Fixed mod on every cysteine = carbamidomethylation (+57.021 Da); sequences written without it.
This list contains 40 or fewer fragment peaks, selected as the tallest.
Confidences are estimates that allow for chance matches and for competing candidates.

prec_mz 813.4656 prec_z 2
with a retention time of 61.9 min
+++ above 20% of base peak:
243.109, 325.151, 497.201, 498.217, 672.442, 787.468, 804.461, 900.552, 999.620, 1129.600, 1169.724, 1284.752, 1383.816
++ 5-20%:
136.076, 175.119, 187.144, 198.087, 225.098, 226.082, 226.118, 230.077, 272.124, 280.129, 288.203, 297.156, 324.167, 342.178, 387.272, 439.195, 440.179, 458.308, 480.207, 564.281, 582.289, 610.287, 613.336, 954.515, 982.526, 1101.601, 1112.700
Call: QNVDGLVLDTLAVIR
Confidence: very strong, 99%
Could also be: none
PTMs: none
Molecular formula: C71H124N20O23
Matched intensity: 78%
Cleavages seen: 12 of 14
Protein: RING finger and SPRY domain-containing protein 1 (RSPRY1, Q96DX4)
Protein positions: 98-112
Observed mass: 1624.917 Da
Residues the ladder does not order: Q1-N2, T10-L11
Matched peaks: 175.119 (y1) | 288.203 (y2) | 387.272 (y3) | 458.308 (y4) | 672.442 (y6) | 787.468 (y7) | 900.552 (y8) | 999.620 (y9) | 1112.700 (y10) | 1169.724 (y11) | 1284.752 (y12) | 1383.816 (y13) | 243.109 (b2) | 342.178 (b3) | 225.098 (b2-18) | 226.082 (b2-17) | 324.167 (b3-18) | 325.151 (b3-17) | 439.195 (b4-18) | 440.179 (b4-17) | 497.201 (b5-17) | 610.287 (b6-17) | 804.461 (parent-18^2) | 272.124 (internal VDG)

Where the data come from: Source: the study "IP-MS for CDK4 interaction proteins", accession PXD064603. Source species: Homo sapiens. Experimental condition: strain: HEK-293T; material: cells; genotype: Flag-CDK4 overexpression; treatment: anti-Flag immunoprecipitation; time: 48 h after transfection; extract: Flag M2-agarose pull-down, SDS-PAGE. Proteolysis was carried out with trypsin. How were the spectra acquired? On Orbitrap Fusion Lumos, using HCD.